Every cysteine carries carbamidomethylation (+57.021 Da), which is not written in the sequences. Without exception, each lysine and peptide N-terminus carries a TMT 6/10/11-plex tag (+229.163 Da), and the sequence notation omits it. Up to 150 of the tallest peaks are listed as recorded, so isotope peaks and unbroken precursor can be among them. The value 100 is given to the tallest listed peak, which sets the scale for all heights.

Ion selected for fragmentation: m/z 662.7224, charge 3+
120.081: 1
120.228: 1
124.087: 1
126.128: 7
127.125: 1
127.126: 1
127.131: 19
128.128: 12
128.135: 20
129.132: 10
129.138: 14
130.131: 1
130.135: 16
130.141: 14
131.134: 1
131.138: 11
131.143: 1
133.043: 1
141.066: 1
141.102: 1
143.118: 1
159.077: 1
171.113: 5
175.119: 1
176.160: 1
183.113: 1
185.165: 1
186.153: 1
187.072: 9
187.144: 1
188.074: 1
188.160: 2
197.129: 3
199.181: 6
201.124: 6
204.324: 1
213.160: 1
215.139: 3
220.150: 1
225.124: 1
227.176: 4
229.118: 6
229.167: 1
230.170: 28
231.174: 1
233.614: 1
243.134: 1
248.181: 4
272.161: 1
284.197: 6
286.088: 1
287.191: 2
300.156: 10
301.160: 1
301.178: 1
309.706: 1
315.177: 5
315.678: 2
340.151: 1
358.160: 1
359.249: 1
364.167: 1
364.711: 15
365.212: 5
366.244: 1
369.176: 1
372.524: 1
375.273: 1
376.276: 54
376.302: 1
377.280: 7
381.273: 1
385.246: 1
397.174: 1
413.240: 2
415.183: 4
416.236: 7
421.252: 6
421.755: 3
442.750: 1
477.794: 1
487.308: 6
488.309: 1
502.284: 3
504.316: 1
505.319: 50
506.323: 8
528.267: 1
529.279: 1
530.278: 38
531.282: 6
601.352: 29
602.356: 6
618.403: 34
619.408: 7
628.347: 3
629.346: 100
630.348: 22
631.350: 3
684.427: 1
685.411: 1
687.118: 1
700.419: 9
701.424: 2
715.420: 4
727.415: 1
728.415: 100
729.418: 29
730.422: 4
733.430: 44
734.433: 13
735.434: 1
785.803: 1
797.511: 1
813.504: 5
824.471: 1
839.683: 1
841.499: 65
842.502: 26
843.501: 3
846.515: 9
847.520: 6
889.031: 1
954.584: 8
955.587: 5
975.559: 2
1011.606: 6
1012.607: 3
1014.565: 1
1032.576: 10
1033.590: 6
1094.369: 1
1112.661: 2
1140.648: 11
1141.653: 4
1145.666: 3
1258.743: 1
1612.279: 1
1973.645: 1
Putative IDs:
* GENVVLLGEIDLEK	99%
Error: +0.2 ppm; Cleavages seen: 13 of 13; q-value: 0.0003; Protein: U6 snRNA-associated Sm-like protein LSm1 (LSM1, O15116); Location: 68-81; Order not fixed by the main ion series: none
Ion assignments:
  126.128 reporter
  127.125 reporter
  127.126 reporter
  127.131 reporter
  128.128 reporter
  128.135 reporter
  129.132 reporter
  129.138 reporter
  130.131 reporter
  130.135 reporter
  130.141 reporter
  131.134 reporter
  131.138 reporter
  131.143 reporter
  143.118 LG-CO internal
  159.077 GE-CO internal
  171.113 LG internal
  185.165 VL-CO internal
  187.072 GE internal
  188.074 GE internal iso1
  199.181 LL-CO internal
  201.124 ID-CO internal
  213.160 VL internal
  215.139 EI-CO internal
  225.124 EI-H2O internal
  227.176 LL internal
  229.118 ID internal
  230.170 cleaved tag
  231.174 cleaved tag iso1
  243.134 EI internal
  284.197 LLG internal
  287.191 b1
  300.156 LGE internal
  301.160 LGE internal iso1
  309.706 y3++
  340.151 EID-H2O internal
  358.160 EID internal
  359.249 y1-NH3
  376.276 y1
  377.280 y1 iso1
  413.240 LLGE internal
  415.183 GEID internal
  416.236 b2
  487.308 y2-H2O
  488.309 y2-H2O iso1
  502.284 a3
  505.319 y2
  506.323 y2 iso1
  530.278 b3
  531.282 b3 iso1
  601.352 a4
  602.356 a4 iso1
  618.403 y3
  619.408 y3 iso1
  629.346 b4
  630.348 b4 iso1
  631.350 b4 iso2
  700.419 a5
  701.424 a5 iso1
  715.420 y4-H2O
  728.415 b5
  729.418 b5 iso1
  730.422 b5 iso2
  733.430 y4
  734.433 y4 iso1
  735.434 y4 iso2
  813.504 a6
  824.471 b6-NH3
  841.499 b6
  842.502 b6 iso1
  843.501 b6 iso2
  846.515 y5
  847.520 y5 iso1
  954.584 b7
  955.587 b7 iso1
  975.559 y6
  1011.606 b8
  1012.607 b8 iso1
  1014.565 y7-H2O
  1032.576 y7
  1140.648 b9
  1141.653 b9 iso1
  1145.666 y8
  1258.743 y9

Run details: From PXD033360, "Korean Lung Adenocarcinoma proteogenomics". The biological source of the sample is Homo sapiens. Sample conditions: material: lung tissue; clinical group: never-smoker lung adenocarcinoma without EGFR or ALK alteration; extract: tryptic peptides, high-pH reversed-phase fraction, global proteome; fraction: 11. Digestion was done with trypsin. MS2 spectra: HCD, acquired on Q Exactive.